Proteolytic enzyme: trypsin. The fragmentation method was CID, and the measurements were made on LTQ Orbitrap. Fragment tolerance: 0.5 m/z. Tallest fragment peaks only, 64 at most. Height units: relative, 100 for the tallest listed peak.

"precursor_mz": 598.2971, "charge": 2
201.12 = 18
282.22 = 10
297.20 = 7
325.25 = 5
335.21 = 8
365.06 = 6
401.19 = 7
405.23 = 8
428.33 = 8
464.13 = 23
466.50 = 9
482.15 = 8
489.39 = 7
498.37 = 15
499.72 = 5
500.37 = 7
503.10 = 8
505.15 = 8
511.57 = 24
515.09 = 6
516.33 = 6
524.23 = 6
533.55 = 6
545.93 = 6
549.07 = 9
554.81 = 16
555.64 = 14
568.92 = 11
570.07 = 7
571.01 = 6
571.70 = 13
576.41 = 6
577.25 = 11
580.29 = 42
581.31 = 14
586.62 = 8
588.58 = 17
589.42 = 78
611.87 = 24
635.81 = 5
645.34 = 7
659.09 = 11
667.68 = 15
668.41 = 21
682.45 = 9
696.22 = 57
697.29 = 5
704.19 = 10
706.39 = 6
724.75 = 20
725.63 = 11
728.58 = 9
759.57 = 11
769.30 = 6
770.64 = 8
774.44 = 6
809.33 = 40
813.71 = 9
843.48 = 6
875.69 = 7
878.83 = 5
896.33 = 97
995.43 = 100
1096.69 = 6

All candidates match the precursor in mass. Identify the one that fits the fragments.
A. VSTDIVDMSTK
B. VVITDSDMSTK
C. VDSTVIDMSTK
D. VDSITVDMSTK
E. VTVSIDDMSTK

Answer: E
In terms of matched b and y ions, the counts are 7 for A, 7 for B, 5 for C, 6 for D and 13 for E.

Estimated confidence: secure
Ion assignments: 201.12 (b2); 282.22 (b3-H2O or y5-H2O^2); 335.21 (y3); 405.23 (y7^2); 498.37 (y9^2); 500.37 (b5); 549.07 (y10^2); 589.42 (precursor-H2O^2); 696.22 (y6); 697.29 (y6 13C); 809.33 (y7); 843.48 (b8-H2O); 896.33 (y8); 995.43 (y9)